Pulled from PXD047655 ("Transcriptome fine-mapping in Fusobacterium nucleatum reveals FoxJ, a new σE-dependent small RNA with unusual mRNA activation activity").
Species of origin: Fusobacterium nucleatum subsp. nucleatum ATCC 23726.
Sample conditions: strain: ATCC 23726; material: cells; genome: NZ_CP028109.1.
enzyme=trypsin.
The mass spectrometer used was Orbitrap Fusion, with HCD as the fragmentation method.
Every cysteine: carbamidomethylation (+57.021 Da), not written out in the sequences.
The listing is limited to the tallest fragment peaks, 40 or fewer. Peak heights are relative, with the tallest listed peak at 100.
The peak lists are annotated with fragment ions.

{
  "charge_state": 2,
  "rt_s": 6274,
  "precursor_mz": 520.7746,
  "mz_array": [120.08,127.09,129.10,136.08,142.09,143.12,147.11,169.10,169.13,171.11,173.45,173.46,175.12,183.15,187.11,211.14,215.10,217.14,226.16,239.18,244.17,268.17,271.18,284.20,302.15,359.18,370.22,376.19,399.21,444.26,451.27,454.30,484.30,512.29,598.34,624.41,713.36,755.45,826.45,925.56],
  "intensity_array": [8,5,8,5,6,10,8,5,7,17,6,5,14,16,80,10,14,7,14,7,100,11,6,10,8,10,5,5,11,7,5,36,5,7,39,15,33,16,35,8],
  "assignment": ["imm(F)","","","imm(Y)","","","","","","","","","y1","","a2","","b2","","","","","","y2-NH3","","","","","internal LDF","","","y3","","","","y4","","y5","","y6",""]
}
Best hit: DVLDFYLR
How sure: near certain
Other contenders: none in contention
Elemental formula: C49H73N11O14
Calculated monoisotopic mass: 1039.5338 Da
Cleavages seen: 5 of 7
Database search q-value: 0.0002
Organism: Fusobacterium nucleatum
Order taken from the database: D1-V2, Y6-L7
Likely interfering peptide: IGIMGIPIPK, 2+, precursor 519.82. Ions: y1 147.11, b2 171.11, y2 244.17, b3 284.20, y4 454.30, y6 624.41, y7 755.45, y9 925.56